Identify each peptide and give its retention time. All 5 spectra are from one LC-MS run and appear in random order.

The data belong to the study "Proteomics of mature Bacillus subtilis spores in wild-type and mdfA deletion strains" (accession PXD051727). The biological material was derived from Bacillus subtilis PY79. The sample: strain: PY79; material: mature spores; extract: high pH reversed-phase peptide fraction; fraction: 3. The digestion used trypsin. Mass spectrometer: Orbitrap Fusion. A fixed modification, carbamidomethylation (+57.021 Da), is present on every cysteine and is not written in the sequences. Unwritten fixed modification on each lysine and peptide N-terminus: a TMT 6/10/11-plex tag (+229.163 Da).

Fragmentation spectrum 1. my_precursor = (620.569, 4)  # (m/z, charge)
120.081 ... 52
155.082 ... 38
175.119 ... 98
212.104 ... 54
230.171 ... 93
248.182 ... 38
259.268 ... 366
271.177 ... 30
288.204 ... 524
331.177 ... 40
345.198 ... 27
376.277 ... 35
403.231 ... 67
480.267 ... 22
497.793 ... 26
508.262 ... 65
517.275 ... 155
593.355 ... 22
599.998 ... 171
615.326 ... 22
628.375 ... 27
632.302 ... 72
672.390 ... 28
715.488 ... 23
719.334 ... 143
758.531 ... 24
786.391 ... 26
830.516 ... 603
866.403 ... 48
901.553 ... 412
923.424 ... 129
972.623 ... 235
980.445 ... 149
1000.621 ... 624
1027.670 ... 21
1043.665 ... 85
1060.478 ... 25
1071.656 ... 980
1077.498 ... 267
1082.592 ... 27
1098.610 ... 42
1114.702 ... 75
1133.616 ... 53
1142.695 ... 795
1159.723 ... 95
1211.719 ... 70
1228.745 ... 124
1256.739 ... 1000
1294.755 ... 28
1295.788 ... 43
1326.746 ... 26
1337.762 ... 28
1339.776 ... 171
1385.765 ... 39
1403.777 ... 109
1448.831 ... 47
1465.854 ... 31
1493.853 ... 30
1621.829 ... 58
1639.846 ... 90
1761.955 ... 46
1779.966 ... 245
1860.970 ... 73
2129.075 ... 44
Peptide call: KQDAVAANM[+15.9949]PGGFSNNDIR (90%)
What each peak is: 175.119 y1; 288.204 y2; 403.231 y3; 517.275 y4; 715.488 b2; 830.516 b3; 901.553 b4; 1000.621 b5; 1071.656 b6; 1142.695 b7; 1256.739 b8; 1403.777 b9; 1761.955 b13; 271.177 y2-NH3; 1339.776 b9-CH4SO; 1385.765 b9-H2O; 1493.853 b11-CH4SO; 972.623 a5; 1043.665 a6; 1114.702 a7; 1228.745 a8; 155.082 int(PG); 212.104 int(PGG); 120.081 Imm-F; 230.171 cleaved tag
Eluted at 39.5 min

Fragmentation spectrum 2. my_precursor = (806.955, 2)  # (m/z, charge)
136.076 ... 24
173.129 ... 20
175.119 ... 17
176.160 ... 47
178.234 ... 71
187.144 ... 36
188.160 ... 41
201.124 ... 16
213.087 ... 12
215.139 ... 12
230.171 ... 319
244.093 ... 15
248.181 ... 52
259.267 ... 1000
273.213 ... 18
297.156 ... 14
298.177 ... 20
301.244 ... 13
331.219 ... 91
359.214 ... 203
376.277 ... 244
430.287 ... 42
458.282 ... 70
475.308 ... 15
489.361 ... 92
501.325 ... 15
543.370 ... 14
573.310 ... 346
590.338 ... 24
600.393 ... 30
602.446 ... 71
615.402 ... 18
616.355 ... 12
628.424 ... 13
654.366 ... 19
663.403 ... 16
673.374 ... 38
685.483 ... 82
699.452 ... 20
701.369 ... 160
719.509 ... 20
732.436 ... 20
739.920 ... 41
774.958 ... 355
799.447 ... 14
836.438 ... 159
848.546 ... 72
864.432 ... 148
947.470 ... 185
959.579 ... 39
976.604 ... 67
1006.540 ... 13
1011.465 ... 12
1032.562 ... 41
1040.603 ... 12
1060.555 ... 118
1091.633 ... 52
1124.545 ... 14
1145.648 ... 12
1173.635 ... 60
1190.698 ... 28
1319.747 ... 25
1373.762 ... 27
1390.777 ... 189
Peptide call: EVDQYM[+15.9949]LIK (99%)
What each peak is: 376.277 y1; 489.361 y2; 602.446 y3; 1040.603 y6; 359.214 b1; 458.282 b2; 573.310 b3; 701.369 b4; 864.432 b5; 1011.465 b6; 1124.545 b7; 685.483 y4-CH4SO; 848.546 y5-CH4SO; 976.604 y6-CH4SO; 1091.633 y7-CH4SO; 1190.698 y8-CH4SO; 947.470 b6-CH4SO; 1060.555 b7-CH4SO; 1173.635 b8-CH4SO; 331.219 a1; 430.287 a2; 673.374 a4; 836.438 a5; 774.958 parent-CH4SO++; 136.076 Imm-Y; 230.171 cleaved tag
Eluted at 61.5 min

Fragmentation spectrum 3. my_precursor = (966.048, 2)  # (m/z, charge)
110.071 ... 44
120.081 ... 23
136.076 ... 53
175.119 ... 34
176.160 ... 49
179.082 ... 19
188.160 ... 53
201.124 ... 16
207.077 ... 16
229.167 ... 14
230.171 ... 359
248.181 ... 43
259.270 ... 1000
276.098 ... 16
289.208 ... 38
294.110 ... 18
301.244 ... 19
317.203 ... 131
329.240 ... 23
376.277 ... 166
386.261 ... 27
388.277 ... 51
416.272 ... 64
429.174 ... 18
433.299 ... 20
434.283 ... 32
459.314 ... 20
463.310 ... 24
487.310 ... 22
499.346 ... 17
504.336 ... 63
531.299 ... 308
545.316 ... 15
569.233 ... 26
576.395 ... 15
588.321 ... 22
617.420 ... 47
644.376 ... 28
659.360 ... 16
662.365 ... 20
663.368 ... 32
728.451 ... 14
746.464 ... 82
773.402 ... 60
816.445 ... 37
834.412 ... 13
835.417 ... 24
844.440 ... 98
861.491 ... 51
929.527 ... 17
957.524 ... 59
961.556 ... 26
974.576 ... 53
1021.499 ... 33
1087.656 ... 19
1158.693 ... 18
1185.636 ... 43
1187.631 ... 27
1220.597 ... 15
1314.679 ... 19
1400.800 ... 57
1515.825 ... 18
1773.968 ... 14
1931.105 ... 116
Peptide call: SVDGANAILDELQK (99%)
What each peak is: 376.277 y1; 504.336 y2; 617.420 y3; 746.464 y4; 861.491 y5; 974.576 y6; 1087.656 y7; 1158.693 y8; 1400.800 y11; 1515.825 y12; 317.203 b1; 416.272 b2; 531.299 b3; 588.321 b4; 659.360 b5; 773.402 b6; 844.440 b7; 957.524 b8; 1185.636 b10; 1314.679 b11; 487.310 y2-NH3; 728.451 y4-H2O; 289.208 a1; 388.277 a2; 816.445 a7; 929.527 a8; 230.171 cleaved tag
Eluted at 86.5 min

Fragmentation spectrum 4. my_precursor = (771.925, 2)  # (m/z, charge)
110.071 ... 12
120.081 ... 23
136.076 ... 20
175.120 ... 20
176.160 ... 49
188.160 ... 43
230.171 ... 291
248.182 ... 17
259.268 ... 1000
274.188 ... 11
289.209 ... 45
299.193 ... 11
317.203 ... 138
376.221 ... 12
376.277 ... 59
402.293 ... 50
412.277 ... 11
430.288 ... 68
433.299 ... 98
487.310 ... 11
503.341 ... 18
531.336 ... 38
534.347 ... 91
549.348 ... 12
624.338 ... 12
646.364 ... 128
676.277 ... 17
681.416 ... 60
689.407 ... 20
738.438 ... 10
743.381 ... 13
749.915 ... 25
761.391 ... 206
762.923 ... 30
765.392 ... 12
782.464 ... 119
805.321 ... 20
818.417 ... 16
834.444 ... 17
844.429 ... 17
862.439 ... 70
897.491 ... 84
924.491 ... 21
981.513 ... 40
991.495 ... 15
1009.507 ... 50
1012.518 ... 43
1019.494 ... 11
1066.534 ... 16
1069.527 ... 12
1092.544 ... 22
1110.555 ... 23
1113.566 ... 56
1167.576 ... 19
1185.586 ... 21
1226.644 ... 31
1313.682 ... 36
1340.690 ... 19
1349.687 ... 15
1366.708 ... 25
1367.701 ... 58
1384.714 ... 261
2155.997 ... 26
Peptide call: SLTDDTFTGK (99%)
What each peak is: 376.277 y1; 433.299 y2; 534.347 y3; 681.416 y4; 782.464 y5; 897.491 y6; 1012.518 y7; 1113.566 y8; 1226.644 y9; 317.203 b1; 430.288 b2; 531.336 b3; 646.364 b4; 761.391 b5; 862.439 b6; 1009.507 b7; 1110.555 b8; 1167.576 b9; 412.277 b2-H2O; 743.381 b5-H2O; 844.429 b6-H2O; 991.495 b7-H2O; 1092.544 b8-H2O; 289.209 a1; 402.293 a2; 503.341 a3; 834.444 a6; 981.513 a7; 762.923 parent-H2O++; 120.081 Imm-F; 230.171 cleaved tag
Eluted at 51.7 min

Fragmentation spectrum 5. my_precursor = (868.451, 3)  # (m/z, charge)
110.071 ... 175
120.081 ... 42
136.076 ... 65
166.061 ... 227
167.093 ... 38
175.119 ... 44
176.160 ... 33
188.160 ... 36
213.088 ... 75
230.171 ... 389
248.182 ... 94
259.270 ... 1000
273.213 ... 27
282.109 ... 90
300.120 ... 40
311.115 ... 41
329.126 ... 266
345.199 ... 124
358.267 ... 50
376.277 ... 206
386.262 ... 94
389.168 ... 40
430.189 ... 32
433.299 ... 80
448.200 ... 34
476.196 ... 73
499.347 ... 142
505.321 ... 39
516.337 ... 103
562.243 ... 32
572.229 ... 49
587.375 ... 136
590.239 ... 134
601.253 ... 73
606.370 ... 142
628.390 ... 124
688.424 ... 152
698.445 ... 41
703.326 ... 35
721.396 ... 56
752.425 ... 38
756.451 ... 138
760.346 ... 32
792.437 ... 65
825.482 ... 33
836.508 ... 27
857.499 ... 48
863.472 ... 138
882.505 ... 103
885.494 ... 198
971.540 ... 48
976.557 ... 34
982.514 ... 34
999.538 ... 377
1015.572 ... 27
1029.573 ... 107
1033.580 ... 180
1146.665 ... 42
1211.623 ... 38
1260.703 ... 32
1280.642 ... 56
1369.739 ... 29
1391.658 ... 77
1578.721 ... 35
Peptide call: GVIEQENPDSVIFGHTAM[+15.9949]GK (90%)
What each peak is: 376.277 y1; 433.299 y2; 752.425 y5; 386.262 b2; 499.347 b3; 628.390 b4; 756.451 b5; 885.494 b6; 999.538 b7; 1211.623 b9; 516.337 y3-CH4SO; 587.375 y4-CH4SO; 688.424 y5-CH4SO; 825.482 y6-CH4SO; 882.505 y7-CH4SO; 1029.573 y8-CH4SO; 982.514 b7-NH3; 1280.642 b10-H2O; 358.267 a2; 857.499 a6; 971.540 a7; 282.109 int(PDS-H2O); 300.120 int(PDS); 110.071 Imm-H; 120.081 Imm-F; 230.171 cleaved tag
Eluted at 75.4 min